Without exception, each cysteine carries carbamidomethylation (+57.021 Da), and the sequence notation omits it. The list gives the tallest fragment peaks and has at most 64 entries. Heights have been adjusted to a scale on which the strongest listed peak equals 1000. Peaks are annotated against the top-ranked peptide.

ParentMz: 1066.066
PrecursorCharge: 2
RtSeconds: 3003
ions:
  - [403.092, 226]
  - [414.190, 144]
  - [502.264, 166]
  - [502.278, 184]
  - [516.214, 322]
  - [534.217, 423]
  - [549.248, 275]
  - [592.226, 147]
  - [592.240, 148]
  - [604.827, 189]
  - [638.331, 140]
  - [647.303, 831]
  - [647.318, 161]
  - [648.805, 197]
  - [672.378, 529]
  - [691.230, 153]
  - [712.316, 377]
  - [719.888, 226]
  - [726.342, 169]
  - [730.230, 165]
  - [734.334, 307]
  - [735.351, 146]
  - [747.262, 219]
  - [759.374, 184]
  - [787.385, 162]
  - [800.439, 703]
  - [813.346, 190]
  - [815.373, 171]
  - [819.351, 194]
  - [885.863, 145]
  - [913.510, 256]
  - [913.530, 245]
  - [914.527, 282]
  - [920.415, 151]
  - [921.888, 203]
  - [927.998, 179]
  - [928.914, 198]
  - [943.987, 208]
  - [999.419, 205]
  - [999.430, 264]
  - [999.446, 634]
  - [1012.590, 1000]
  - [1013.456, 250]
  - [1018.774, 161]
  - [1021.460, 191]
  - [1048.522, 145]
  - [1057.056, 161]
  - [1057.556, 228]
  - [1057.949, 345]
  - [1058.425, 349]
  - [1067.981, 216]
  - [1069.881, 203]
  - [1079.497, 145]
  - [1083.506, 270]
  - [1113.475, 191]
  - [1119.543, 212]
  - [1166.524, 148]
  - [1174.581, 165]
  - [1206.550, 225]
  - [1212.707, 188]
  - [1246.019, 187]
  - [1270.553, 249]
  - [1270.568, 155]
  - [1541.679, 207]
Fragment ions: y(5) (502.278), y(7) (672.378), y(8) (800.439), y(9) (913.530), y(10) (1012.590), y(12) (1212.707), y(18)++ (927.998), b(4) (534.217), b(5) (647.303), b(6) (734.334), b(10) (1119.543), b(4)-H2O (516.214), precursor-H2O++ (1057.056), precursor-NH3++ (1057.556), y(9) M+1 (914.527)
Peptide candidates:
1) EFQEISGQTVVIQGIGNVGR - confident, 99%
Modified residues: none; Chemical formula: C92H151N27O31; Share of listed intensity explained: 36%; Bonds covered: 10 of 19; Protein match: Glutamate dehydrogenase (NEF87_004430, A0ABY6HX83); Location: 202-221
Likely co-fragmented peptide: QYANDNGVDGVWTYDDATK, 2+, precursor 1066.46. Ions: y(5) (549.248), b(5) (592.240), y(6) (712.316), y(8) (999.446), y(11) (1270.553)

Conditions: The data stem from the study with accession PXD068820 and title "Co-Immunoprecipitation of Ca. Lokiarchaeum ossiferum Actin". Source species: Candidatus Lokiarchaeum ossiferum. The sample: material: formaldehyde-crosslinked cell lysate; treatment: anti-Lokiactin antibody pull-down; extract: immunoprecipitation, on-bead digest. The proteins had been digested by trypsin. Spectrometer: timsTOF HT.